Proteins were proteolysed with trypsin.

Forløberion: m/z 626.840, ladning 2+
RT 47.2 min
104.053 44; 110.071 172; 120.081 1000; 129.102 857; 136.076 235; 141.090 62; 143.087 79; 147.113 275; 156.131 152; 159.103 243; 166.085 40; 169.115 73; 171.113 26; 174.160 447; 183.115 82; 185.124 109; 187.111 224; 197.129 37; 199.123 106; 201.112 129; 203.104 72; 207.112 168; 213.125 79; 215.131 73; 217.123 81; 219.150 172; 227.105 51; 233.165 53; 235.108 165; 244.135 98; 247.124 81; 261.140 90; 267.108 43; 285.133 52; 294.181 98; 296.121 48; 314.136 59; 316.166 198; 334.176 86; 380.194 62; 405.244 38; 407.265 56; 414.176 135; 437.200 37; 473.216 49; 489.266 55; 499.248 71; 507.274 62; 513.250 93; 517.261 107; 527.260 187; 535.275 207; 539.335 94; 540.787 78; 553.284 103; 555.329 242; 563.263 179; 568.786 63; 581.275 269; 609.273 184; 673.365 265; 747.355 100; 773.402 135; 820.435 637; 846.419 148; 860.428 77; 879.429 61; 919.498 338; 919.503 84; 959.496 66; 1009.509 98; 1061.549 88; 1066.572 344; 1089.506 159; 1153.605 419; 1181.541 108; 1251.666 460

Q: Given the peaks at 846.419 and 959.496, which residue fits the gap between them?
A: They sit 113.077 apart, and that matches leucine or isoleucine (L/I) (residue mass 113.084).

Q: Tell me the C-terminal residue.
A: K, lysine.

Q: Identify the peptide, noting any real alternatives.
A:
* VSFVFHEIFK (confidence 99%)

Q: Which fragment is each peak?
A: 147.113 (y1), 294.181 (y2), 407.265 (y3), 673.365 (y5), 820.435 (y6), 919.503 (y7), 1066.572 (y8), 1153.605 (y9), 334.176 (b3), 846.419 (b7), 959.496 (b8), 129.102 (y1-18), 568.786 (y9-17^2), 316.166 (b3-18), 380.194 (internal HEI), 414.176 (internal FHE), 527.260 (internal FHEI), 110.071 (H immonium), 120.081 (F immonium)

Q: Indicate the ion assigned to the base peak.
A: m/z 120.081 is assigned as F immonium, that is, the immonium ion of phenylalanine.

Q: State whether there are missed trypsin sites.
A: None.

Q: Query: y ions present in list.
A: y1, y2, y3, y5, y6, y7, y8 and y9.

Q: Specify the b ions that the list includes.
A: b3, b7 and b8.